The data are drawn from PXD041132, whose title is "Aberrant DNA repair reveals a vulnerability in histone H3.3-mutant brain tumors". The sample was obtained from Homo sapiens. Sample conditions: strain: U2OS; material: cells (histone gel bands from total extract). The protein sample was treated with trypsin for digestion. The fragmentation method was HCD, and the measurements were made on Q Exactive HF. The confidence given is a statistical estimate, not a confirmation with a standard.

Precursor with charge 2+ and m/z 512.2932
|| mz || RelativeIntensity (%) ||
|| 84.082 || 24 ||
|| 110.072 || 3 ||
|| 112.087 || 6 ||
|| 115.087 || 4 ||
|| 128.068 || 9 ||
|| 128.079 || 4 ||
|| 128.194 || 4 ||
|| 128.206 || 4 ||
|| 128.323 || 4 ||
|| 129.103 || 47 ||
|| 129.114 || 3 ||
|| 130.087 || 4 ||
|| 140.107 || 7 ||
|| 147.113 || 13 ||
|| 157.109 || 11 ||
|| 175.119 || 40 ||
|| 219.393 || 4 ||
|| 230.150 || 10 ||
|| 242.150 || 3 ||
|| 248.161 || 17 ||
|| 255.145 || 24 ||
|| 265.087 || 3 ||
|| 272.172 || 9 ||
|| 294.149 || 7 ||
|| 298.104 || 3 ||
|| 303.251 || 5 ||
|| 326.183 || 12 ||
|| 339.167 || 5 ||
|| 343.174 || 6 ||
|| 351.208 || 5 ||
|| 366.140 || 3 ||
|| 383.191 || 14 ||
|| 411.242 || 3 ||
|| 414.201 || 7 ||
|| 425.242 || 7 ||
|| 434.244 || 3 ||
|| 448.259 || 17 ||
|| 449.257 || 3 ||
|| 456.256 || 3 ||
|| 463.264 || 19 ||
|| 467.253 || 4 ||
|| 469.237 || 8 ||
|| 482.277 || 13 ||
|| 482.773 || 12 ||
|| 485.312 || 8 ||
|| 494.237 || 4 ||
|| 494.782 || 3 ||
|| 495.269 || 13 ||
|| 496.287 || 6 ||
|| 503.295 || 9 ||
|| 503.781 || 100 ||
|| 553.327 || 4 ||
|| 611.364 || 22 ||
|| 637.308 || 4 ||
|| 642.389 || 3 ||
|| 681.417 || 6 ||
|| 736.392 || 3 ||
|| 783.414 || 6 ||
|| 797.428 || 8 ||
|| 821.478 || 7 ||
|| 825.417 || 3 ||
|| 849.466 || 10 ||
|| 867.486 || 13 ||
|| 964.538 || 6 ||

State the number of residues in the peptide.
Its length is 8 residues.

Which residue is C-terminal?
Arginine (R)

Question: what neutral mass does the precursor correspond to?
Subtract 1.00728 from the m/z and multiply the result by 2: 1022.572 Da.

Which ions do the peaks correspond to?
precursor-NH3²⁺ (503.781), y1 (175.119), imm(K-NH3) (84.082), y7 (867.486), y1-H2O (157.109), b7 (849.466), precursor-H2O²⁺ (503.295), b7²⁺ (425.242), a7 (821.478), y5 (681.417), imm(R-NH3) (112.087), b3 (343.174), y4 (553.327), imm(H) (110.072), b6 (736.392), y7²⁺ (434.244), a1 (129.114)

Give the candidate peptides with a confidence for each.
RGEKHQLR (98%)

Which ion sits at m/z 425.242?
The m/z 425.242 peak is b7²⁺, meaning the first 7 residues (RGEKHQL), charge 2+.

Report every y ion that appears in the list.
y1, y4, y5 and y7.

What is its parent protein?
26S proteasome non-ATPase regulatory subunit 9 (PSMD9, O00233), residues 195 to 202.

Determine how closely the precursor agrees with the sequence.
The m/z calculates to 512.2940, so the error is -1.5 ppm.